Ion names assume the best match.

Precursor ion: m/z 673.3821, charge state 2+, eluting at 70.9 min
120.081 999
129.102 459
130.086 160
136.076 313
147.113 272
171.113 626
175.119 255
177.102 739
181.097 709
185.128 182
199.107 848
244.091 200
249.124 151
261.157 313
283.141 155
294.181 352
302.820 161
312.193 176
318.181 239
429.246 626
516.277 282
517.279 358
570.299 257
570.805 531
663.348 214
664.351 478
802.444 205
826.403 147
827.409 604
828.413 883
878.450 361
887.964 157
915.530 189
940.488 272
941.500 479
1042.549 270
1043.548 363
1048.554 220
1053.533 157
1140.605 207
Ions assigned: 175.119 [y1], 878.450 [y8], 1048.554 [y10], 185.128 [b2], 516.277 [y10-NH3²⁺], 120.081 [immonium F]
Likeliest peptide: LAIGITANFVNGR
Estimated confidence: 90%
Other candidates: none
Chemical formula: C60H100N18O17; Mass error: -1.3 ppm; Bonds covered: 4 of 12; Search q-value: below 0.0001; Protein: [F-actin]-monooxygenase MICAL1 (Mical1, Q8VDP3); Protein positions: 236-248; Protein's organism: Mus musculus; Neutral mass: 1344.750 Da; Stretches of unproven order: L1-A2, G4-I5, T6-G12

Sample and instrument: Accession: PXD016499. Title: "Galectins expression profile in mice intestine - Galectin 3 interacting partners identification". The sample analysed here came from Mus musculus. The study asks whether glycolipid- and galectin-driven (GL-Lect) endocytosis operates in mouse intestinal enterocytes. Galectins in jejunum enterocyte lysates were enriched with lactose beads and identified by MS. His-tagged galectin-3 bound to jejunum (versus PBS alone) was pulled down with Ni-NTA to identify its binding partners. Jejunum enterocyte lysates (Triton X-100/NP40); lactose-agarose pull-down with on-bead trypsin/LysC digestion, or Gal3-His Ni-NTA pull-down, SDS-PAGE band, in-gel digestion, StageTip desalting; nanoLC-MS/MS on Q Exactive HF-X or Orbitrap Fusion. Recorded for this sample: strain: C57BL/6; material: jejunum enterocytes. Digested with trypsin. Precursor fragmentation: HCD.